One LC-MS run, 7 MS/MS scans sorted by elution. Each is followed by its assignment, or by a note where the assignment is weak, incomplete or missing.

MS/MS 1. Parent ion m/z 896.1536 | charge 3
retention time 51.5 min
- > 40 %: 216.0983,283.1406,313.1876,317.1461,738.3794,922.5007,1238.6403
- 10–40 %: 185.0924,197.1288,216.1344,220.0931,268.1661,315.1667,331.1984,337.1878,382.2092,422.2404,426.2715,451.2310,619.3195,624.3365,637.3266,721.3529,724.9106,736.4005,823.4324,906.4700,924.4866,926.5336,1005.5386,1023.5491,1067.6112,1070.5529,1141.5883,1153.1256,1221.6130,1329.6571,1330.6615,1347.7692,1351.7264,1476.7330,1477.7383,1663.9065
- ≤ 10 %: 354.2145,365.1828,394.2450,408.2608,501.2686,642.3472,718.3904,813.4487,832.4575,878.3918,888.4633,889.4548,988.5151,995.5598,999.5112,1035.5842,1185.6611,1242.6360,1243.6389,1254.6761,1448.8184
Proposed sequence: VPANPASVSTVPSKLPTSSKPPGAVPSN - very high
Precursor mass error: +1.9 ppm; Share of listed intensity explained: 68%; Protein: Mitochondrial antiviral-signaling protein (MAVS, Q7Z434); Neutral mass: 2685.439 Da; Residues the ladder does not order: V1-P2, P5-S7, P12-K14, T17-K20, P21-V25, S27-N28
Interpreted peaks:
m/z 220.0931: y2
m/z 317.1461: y3
m/z 738.3794: y8
m/z 1141.5883: y12
m/z 1238.6403: y13
m/z 1351.7264: y14
m/z 1663.9065: y17
m/z 832.4575: y17++
m/z 1153.1256: y24++
m/z 197.1288: b2
m/z 268.1661: b3
m/z 382.2092: b4
m/z 637.3266: b7
m/z 736.4005: b8
m/z 823.4324: b9
m/z 924.4866: b10
m/z 1023.5491: b11
m/z 1448.8184: b15
m/z 724.9106: b15++
m/z 1185.6611: b25++
m/z 721.3529: y8-NH3
m/z 1221.6130: y13-NH3
m/z 365.1828: b4-NH3
m/z 619.3195: b7-H2O
m/z 718.3904: b8-H2O
m/z 906.4700: b10-H2O
m/z 1005.5386: b11-H2O
m/z 354.2145: a4
m/z 995.5598: a11
m/z 185.0924: internal-PS
m/z 216.1344: internal-SK
m/z 283.1406: internal-PAN
m/z 313.1876: internal-PSK
m/z 422.2404: internal-PPGAV
m/z 426.2715: internal-PSKL
m/z 451.2310: internal-PANPA
m/z 501.2686: internal-PTSSK

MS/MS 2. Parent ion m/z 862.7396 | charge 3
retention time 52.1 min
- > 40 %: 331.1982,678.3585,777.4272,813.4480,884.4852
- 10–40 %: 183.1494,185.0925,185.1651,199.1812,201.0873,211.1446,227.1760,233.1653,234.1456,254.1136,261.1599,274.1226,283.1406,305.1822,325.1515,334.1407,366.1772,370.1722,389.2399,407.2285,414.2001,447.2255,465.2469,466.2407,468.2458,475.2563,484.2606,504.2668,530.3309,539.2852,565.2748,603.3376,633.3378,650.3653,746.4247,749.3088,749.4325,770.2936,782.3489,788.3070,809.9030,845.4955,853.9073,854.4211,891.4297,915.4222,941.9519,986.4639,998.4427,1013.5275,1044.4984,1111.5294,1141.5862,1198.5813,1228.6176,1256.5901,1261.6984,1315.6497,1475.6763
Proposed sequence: GAESDQAEPIIC(cam)SSGAEAPANSLPSK - high
Precursor mass error: +2.1 ppm; Share of listed intensity explained: 36%; Protein: Mitochondrial antiviral-signaling protein (MAVS, Q7Z434); Neutral mass: 2585.197 Da; Residues the ladder does not order: G1-E8, P9-I10, G15-A16, P19-L23, S25-K26
Interpreted peaks:
m/z 234.1456: y2
m/z 331.1982: y3
m/z 813.4480: y8
m/z 407.2285: y8++
m/z 884.4852: y9
m/z 1013.5275: y10
m/z 1141.5862: y12
m/z 1228.6176: y13
m/z 1315.6497: y14
m/z 1475.6763: y15
m/z 788.3070: b8
m/z 998.4427: b10
m/z 1111.5294: b11
m/z 1256.5901: y25-NH3++
m/z 770.2936: b8-H2O
m/z 283.1406: internal-PAN
m/z 370.1722: internal-PANS
m/z 484.2606: internal-PIIC(cam)

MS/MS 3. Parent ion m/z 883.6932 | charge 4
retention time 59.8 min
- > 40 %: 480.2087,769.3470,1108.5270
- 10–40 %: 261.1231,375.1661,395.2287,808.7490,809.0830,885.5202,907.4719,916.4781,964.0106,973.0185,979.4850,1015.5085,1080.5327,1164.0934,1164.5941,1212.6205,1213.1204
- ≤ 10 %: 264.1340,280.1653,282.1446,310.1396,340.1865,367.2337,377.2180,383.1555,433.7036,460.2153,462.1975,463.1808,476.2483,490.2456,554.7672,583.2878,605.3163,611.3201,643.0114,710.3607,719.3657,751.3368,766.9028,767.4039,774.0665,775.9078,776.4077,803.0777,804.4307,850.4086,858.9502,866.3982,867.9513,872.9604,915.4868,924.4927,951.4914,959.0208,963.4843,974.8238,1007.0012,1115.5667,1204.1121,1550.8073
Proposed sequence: TSDRPPDPLEPPSLPAERPGPPTPAAAHSIPYNS - high
Precursor mass error: +0.2 ppm; Share of listed intensity explained: 70%; Protein: Mitochondrial antiviral-signaling protein (MAVS, Q7Z434); Neutral mass: 3530.744 Da; Residues the ladder does not order: T1-R4, P5-D7, S13-L14, P15-H28, S29-I30, Y32-S34
Interpreted peaks:
m/z 383.1555: y3
m/z 480.2087: y4
m/z 1015.5085: y20++
m/z 1115.5667: y22++
m/z 1164.0934: y23++
m/z 1212.6205: y24++
m/z 808.7490: y24+++
m/z 460.2153: b4
m/z 769.3470: b7
m/z 866.3982: b8
m/z 433.7036: b8++
m/z 979.4850: b9
m/z 490.2456: b9++
m/z 1108.5270: b10
m/z 554.7672: b10++
m/z 951.4914: b28+++
m/z 462.1975: y4-H2O
m/z 463.1808: y4-NH3
m/z 1007.0012: y20-NH3++
m/z 1204.1121: y24-NH3++
m/z 751.3368: b7-H2O
m/z 1080.5327: a10
m/z 261.1231: internal-PY
m/z 264.1340: internal-PPS-H2O
m/z 282.1446: internal-PPS
m/z 310.1396: internal-PPD
m/z 340.1865: internal-PLE
m/z 375.1661: internal-PYN
m/z 395.2287: internal-PPSL
m/z 809.0830: y24+++ M+1
m/z 1164.5941: y23++ M+1
m/z 1213.1204: y24++ M+1

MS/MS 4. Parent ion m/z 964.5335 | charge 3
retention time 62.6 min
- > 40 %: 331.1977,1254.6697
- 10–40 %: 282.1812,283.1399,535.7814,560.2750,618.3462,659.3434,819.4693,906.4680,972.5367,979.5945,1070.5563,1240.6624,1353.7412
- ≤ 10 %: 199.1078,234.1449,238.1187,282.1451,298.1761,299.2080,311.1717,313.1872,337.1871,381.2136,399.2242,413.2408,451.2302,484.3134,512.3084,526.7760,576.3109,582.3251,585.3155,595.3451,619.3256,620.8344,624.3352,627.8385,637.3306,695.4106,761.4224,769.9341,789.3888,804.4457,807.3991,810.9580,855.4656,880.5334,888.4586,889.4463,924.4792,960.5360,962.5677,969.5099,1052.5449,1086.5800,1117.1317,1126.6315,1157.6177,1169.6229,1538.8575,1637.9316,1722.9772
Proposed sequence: VPTTLM(ox)PVNTVALK(cam)VPANPASVSTVPSK - moderate or PVTTLM(ox)PVNTVALK(cam)VPANPASVSTVPSK - very low
Two adjacent residues could be the other way round.
Neutral mass: 2890.579 Da
Interpreted peaks (best match):
m/z 234.1449: y2
m/z 331.1977: y3
m/z 618.3462: y6
m/z 804.4457: y8
m/z 972.5367: y10
m/z 1086.5800: y11
m/z 1157.6177: y12
m/z 1254.6697: y13
m/z 627.8385: y13++
m/z 1722.9772: y17
m/z 1117.1317: y22++
m/z 298.1761: b3
m/z 399.2242: b4
m/z 512.3084: b5
m/z 659.3434: b6
m/z 855.4656: b8
m/z 969.5099: b9
m/z 1070.5563: b10
m/z 1169.6229: b11
m/z 1240.6624: b12
m/z 1353.7412: b13
m/z 1538.8575: b14
m/z 769.9341: b14++
m/z 1637.9316: b15
m/z 819.4693: b15++
m/z 960.5360: b18++
m/z 313.1872: y3-H2O
m/z 413.2408: y4-NH3
m/z 619.3256: y13-NH3++
m/z 381.2136: b4-H2O
m/z 595.3451: b6-CH4SO
m/z 1052.5449: b10-H2O
m/z 761.4224: b14-NH3++
m/z 810.9580: b15-NH3++
m/z 484.3134: a5
m/z 199.1078: internal-PT
m/z 283.1399: internal-PAN
m/z 299.2080: internal-LK(cam)
m/z 311.1717: internal-PVN
m/z 451.2302: internal-PANPA
m/z 560.2750: internal-PTTLM(ox)
m/z 582.3251: internal-PVNTVA

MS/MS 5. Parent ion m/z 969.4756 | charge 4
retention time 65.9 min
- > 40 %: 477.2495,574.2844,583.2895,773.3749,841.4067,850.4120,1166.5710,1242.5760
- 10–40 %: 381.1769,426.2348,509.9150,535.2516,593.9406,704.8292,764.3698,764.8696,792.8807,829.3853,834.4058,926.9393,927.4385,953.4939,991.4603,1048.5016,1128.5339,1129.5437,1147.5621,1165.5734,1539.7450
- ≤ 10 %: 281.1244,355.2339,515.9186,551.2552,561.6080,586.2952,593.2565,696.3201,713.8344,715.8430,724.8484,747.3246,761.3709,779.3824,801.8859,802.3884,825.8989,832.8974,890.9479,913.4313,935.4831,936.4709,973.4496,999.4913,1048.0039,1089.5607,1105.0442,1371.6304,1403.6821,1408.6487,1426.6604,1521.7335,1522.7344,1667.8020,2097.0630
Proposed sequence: no confident match
Neutral mass: 3873.873 Da

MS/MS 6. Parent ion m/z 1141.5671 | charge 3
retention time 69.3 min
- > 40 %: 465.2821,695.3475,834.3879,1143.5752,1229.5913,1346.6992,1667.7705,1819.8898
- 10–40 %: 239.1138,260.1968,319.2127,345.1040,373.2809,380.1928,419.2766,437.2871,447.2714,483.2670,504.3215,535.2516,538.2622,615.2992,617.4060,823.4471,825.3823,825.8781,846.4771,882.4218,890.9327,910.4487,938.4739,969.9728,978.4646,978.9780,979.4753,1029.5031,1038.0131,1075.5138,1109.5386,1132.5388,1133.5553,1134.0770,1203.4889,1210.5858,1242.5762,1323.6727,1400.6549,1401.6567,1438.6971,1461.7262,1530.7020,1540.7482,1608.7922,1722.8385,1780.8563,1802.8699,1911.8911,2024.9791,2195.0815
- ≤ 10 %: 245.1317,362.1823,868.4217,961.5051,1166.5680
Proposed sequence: SEGTFGIHVAENPSIQLLEGNPGPPADPDGGPRP - high
Precursor mass error: +7.5 ppm; Share of listed intensity explained: 23%; Protein: Mitochondrial antiviral-signaling protein (MAVS, Q7Z434); Neutral mass: 3421.679 Da; Residues the ladder does not order: S1-N12, P13-E19, G20-N21, P25-D27, P28-D29, G30-P34
Interpreted peaks:
m/z 483.2670: y5
m/z 695.3475: y7
m/z 978.4646: y10
m/z 1075.5138: y11
m/z 538.2622: y11++
m/z 1132.5388: y12
m/z 1229.5913: y13
m/z 615.2992: y13++
m/z 1400.6549: y15
m/z 1242.5762: b12
m/z 910.4487: b9-H2O
m/z 535.2516: internal-PGPPAD
m/z 1401.6567: y15 M+1

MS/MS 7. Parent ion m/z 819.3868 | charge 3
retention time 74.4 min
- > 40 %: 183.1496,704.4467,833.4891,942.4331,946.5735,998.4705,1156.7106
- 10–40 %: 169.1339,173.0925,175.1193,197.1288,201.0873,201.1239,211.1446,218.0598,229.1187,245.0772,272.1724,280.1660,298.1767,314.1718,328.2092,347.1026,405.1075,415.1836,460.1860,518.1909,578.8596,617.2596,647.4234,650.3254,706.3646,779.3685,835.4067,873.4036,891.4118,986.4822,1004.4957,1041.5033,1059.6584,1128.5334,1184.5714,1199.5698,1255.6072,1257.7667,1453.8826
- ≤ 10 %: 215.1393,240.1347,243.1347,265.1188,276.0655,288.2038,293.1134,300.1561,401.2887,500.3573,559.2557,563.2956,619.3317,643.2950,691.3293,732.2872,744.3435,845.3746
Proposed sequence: none found
Neutral mass: 2455.139 Da

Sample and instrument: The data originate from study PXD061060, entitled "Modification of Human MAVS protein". Derived from Homo sapiens. Conditions of this sample: strain: HEK293; material: immunoprecipitated MAVS protein gel band; genotype: MAVS overexpression (plasmid transfection); time: 24 h after transfection; extract: MAVS immunoprecipitation, in-gel trypsin digest. Protein cleavage by trypsin. Acquired on Orbitrap Exploris 480 with HCD.